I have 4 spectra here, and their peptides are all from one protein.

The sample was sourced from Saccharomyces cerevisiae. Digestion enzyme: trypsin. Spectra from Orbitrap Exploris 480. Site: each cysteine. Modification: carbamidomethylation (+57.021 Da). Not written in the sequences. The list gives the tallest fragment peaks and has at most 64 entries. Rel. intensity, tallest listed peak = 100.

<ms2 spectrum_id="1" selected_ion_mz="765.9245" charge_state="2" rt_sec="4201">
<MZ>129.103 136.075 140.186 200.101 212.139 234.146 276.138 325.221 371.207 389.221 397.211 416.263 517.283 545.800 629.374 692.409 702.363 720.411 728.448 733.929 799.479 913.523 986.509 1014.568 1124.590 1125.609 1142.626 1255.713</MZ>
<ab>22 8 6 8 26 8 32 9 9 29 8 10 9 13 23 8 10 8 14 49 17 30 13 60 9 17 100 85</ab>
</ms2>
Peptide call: M[+15.9949]KIQTNAVNVLQR 99%
Identified fragments: 416.263 (y3), 629.374 (y5), 728.448 (y6), 799.479 (y7), 913.523 (y8), 1014.568 (y9), 1142.626 (y10), 1255.713 (y11), 692.409 (y12++), 276.138 (b2), 389.221 (b3), 517.283 (b4), 1125.609 (y10-NH3), 212.139 (b2-CH4SO), 325.221 (b3-CH4SO), 371.207 (b3-H2O), 733.929 (p-CH4SO++)

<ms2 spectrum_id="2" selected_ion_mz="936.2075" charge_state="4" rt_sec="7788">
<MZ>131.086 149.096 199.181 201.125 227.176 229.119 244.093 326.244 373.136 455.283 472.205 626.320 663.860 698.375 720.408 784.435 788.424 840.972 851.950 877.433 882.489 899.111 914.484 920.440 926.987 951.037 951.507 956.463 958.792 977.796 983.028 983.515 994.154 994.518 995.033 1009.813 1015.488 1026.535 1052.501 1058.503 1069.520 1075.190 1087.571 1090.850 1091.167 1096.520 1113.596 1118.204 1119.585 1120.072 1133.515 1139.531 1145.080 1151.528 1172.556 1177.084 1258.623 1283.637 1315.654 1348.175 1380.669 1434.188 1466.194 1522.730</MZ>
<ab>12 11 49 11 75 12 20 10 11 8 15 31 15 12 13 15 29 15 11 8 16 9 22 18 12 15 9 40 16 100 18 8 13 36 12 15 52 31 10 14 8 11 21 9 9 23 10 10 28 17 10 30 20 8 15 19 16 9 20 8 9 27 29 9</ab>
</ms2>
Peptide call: ILVENEIGDENYDWSHM[+15.9949]LQIGRPLDGESVIQR 99%
Identified fragments: 788.424 (y7), 1113.596 (y10), 663.860 (y12++), 720.408 (y13++), 784.435 (y14++), 840.972 (y15++), 914.484 (y16++), 983.028 (y17++), 1026.535 (y18++), 1119.585 (y19++), 1177.084 (y20++), 1258.623 (y21++), 1315.654 (y22++), 877.433 (y22+++), 920.440 (y23+++), 958.792 (y24+++), 1466.194 (y25++), 977.796 (y25+++), 1522.730 (y26++), 1015.488 (y26+++), 1058.503 (y27+++), 1096.520 (y28+++), 1139.531 (y29+++), 1172.556 (y30+++), 227.176 (b2), 326.244 (b3), 455.283 (b4), 698.375 (b6), 983.515 (b9), 882.489 (y16-CH4SO++), 1087.571 (y19-CH4SO++), 1283.637 (y22-CH4SO++), 1434.188 (y25-CH4SO++), 199.181 (a2), 201.125 (internal VE-CO), 229.119 (internal VE), 244.093 (internal EN), 373.136 (internal ENE), 472.205 (internal VENE)

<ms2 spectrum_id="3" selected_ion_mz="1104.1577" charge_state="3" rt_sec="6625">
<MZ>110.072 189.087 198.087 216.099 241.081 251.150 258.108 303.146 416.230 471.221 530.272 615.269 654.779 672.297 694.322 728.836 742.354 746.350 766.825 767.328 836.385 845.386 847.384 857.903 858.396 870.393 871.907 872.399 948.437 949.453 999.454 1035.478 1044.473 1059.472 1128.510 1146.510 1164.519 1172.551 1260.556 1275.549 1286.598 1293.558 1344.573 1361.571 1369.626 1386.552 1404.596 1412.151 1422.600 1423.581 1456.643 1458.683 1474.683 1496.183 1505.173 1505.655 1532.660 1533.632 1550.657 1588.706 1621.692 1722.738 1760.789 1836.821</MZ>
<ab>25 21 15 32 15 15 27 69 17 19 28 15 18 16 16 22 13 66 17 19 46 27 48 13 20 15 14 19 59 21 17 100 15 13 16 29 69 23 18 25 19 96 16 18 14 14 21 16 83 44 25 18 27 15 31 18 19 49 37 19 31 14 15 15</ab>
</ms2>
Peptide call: TSNPAGSWKDDTTLNTAQEEESTTSENLHF 99%
Identified fragments: 303.146 (y2), 416.230 (y3), 530.272 (y4), 746.350 (y6), 847.384 (y7), 948.437 (y8), 1035.478 (y9), 1164.519 (y10), 1293.558 (y11), 1422.600 (y12), 1550.657 (y13), 1621.692 (y14), 1722.738 (y15), 1836.821 (y16), 189.087 (b2), 471.221 (b5), 615.269 (b7), 1044.473 (b10), 1260.556 (b12), 1361.571 (b13), 1474.683 (b14), 1588.706 (b15), 845.386 (b16++), 1760.789 (b17), 1146.510 (y10-H2O), 1275.549 (y11-H2O), 1404.596 (y12-H2O), 1532.660 (y13-H2O), 1533.632 (y13-NH3), 766.825 (y13-H2O++), 767.328 (y13-NH3++), 1496.183 (y27-NH3++), 1344.573 (b13-NH3), 672.297 (b13-H2O++), 1456.643 (b14-H2O), 728.836 (b14-H2O++), 836.385 (b16-H2O++), 871.907 (b17-H2O++), 872.399 (b17-NH3++), 198.087 (internal NT-H2O), 216.099 (internal NT), 251.150 (internal LH), 258.108 (internal QE), 110.072 (immonium H)

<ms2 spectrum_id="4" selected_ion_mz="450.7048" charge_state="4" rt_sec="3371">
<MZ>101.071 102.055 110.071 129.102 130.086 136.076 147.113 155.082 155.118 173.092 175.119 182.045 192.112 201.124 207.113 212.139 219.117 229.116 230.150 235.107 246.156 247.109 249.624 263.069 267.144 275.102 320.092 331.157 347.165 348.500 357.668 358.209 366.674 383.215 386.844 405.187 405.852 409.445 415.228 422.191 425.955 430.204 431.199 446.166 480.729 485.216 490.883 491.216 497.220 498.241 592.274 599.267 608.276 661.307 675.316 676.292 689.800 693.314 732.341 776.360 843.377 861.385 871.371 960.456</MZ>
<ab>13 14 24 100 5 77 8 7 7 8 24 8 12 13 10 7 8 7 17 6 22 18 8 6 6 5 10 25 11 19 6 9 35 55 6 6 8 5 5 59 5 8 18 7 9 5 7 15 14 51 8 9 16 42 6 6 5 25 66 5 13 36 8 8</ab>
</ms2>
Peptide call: TKQYGDM[+15.9949]VEAYDHAR 99%
Identified fragments: 175.119 (y1), 246.156 (y2), 383.215 (y3), 192.112 (y3++), 498.241 (y4), 249.624 (y4++), 661.307 (y5), 331.157 (y5++), 732.341 (y6), 366.674 (y6++), 861.385 (y7), 431.199 (y7++), 960.456 (y8), 480.729 (y8++), 230.150 (b2), 358.209 (b3), 693.314 (b6), 347.165 (b6++), 357.668 (y6-H2O++), 843.377 (y7-H2O), 422.191 (y7-H2O++), 212.139 (b2-H2O), 675.316 (b6-H2O), 676.292 (b6-NH3), 776.360 (b7-CH4SO), 201.124 (internal VE-CO), 207.113 (internal AY-CO), 219.117 (internal M[+15.9949]V-CO), 229.116 (internal VE), 235.107 (internal AY), 247.109 (internal M[+15.9949]V), 263.069 (internal DM[+15.9949]), 320.092 (internal GDM[+15.9949]), 101.071 (immonium Q), 102.055 (immonium E), 110.071 (immonium H), 136.076 (immonium Y)

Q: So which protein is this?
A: Small ribosomal subunit protein mS23 (RSM25, P40496).

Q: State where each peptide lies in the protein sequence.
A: MKIQTNAVNVLQR (1-13), ILVENEIGDENYDWSHMLQIGRPLDGESVIQR (121-152), TKQYGDMVEAYDHAR (159-173), TSNPAGSWKDDTTLNTAQEEESTTSENLHF (235-264).

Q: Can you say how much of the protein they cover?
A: Coverage 34% (90/264 residues).